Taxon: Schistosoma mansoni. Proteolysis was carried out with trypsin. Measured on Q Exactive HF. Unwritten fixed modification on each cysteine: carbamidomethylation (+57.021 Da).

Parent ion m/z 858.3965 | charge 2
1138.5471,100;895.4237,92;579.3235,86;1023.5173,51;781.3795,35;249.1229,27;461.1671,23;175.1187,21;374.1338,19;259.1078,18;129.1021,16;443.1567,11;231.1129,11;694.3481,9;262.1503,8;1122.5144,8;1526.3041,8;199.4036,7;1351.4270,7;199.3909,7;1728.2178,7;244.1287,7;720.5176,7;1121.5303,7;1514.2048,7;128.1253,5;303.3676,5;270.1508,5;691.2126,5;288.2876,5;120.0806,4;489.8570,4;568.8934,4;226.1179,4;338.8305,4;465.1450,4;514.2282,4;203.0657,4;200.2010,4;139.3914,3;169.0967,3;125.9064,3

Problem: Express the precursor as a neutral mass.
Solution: From (m/z − 1.00728) × 2 we get 1714.778 Da.

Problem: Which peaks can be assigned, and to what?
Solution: 175.1187 y1 +R | 262.1503 y2 +S | 579.3235 y5 +GFL | 694.3481 y6 +D | 781.3795 y7 +S | 895.4237 y8 +N | 1023.5173 y9 +K | 1138.5471 y10 +D | 259.1078 b2-H2O | 374.1338 b3-H2O | 461.1671 b4-H2O | 249.1229 a2 | 203.0657 int. DS | 244.1287 int. DK | 120.0806 imm. F

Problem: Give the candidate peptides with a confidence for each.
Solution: EFDSVDKNSDGFLSR
Est. probability: 0.99

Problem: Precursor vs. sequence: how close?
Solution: The deviation from the calculated m/z of 858.3972 is -0.8 ppm.

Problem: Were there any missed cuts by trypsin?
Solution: 1 (after K7).

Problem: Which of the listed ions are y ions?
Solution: y1, y2, y5, y6, y7, y8, y9 and y10.